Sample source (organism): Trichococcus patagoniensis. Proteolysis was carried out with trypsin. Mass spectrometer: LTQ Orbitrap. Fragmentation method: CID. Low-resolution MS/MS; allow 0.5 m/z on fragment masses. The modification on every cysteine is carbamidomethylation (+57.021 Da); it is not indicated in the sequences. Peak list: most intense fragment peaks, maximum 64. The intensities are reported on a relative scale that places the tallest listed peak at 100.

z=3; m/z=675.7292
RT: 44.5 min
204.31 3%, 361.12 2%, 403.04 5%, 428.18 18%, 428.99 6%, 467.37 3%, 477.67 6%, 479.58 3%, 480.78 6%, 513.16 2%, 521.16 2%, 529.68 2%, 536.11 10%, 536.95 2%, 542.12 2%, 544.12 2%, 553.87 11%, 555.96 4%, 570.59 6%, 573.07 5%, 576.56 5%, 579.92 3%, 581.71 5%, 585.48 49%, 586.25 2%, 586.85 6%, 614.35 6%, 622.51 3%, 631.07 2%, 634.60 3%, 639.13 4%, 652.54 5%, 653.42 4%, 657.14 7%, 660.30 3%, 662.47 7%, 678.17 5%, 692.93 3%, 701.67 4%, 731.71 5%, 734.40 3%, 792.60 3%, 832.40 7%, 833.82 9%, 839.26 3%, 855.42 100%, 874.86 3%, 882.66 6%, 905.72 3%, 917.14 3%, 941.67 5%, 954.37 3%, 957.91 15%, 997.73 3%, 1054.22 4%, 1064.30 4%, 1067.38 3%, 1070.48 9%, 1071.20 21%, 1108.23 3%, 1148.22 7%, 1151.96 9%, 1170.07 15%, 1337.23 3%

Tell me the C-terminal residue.
Lysine, symbol K.

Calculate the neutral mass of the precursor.
2024.166 Da, from (m/z − 1.00728) × 3.

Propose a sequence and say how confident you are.
TLNNLTSDVIVPGQVLTLK [high]

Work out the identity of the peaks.
855.42  y8
585.48  b11 2+
1071.20  b10
428.18  y8 2+
536.11  b10 2+
657.14  b6
477.67  y9 2+
639.13  b6-H2O
479.58  b9 2+
1067.38  y10
954.37  y9
361.12  y3

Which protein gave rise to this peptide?
Peptidoglycan hydrolase (C8U37_109147, A0A2T5IKN3), residues 814 to 832.

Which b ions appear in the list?
b6, b9, b10 and b11.

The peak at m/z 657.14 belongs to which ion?
The signal at m/z 657.14 is annotated b6: the first 6 residues (TLNNLT), charge 1+.